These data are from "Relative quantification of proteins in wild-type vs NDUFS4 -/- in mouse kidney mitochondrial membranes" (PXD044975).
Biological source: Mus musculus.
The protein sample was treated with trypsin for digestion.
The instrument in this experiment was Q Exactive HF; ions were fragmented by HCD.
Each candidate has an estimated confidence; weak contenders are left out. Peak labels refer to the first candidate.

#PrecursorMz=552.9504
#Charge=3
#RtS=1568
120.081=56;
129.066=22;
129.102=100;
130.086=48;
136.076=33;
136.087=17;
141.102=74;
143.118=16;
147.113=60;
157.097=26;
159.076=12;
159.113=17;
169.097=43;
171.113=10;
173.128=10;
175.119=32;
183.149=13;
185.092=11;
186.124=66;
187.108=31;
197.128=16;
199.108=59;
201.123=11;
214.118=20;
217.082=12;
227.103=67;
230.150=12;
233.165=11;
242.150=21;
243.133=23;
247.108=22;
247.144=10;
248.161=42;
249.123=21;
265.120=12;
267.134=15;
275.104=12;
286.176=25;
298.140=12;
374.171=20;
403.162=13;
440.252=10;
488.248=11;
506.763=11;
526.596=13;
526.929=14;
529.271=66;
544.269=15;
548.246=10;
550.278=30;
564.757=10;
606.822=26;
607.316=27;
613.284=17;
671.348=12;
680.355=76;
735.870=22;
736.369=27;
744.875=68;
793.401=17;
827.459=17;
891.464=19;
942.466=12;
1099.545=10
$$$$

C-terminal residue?
K, that is, lysine.

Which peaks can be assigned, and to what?
y(1) +K (147.113); y(2) +T (248.161); y(8)^2+ (506.763); y(9) +S (1099.545); y(9)^2+ (550.278); y(10)^2+ +L (606.822); y(11)^2+ +F (680.355); y(12)^2+ +E (744.875); y(13)^2+ +P (793.401); y(13)^3+ (529.271); b(2) +AP (169.097); b(3) +E (298.140); y(1)-H2O (129.102); y(1)-NH3 (130.086); y(2)-H2O (230.150); y(11)-H2O^2+ (671.348); y(12)-H2O^2+ (735.870); y(12)-NH3^2+ (736.369); a(2) (141.102); int. PEF (374.171); imm(F) (120.081)

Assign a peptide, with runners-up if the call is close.
APEFLSHDRDQLTK (confident, 99%)